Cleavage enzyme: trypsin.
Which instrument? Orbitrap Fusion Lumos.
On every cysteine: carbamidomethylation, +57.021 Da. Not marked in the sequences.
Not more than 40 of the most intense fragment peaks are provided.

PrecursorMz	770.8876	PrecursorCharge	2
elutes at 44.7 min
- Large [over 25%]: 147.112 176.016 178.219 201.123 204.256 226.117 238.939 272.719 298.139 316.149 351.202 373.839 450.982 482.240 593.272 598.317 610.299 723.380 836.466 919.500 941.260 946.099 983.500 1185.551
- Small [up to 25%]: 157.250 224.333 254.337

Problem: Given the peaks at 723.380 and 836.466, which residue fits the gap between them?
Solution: The peaks are 113.086 apart, matching leucine or isoleucine (L/I) with residue mass 113.084.

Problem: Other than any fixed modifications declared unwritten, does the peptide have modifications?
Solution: Yes (oxidation on M6).

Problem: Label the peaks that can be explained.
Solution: 147.112 [y1], 351.202 [y3], 482.240 [y4], 610.299 [y5], 723.380 [y6], 836.466 [y7], 983.500 [y8], 201.123 [b2], 316.149 [b3], 593.272 [y5-NH3], 919.500 [y8-CH4SO], 298.139 [b3-H2O]

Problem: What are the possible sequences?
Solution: LSDLEM(+15.99)IIQMGFK, 99%

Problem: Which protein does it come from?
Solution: Activator of Hsp90 ATPase 1 family protein (Fjoh_2147, A5FHZ1), residues 136 to 148.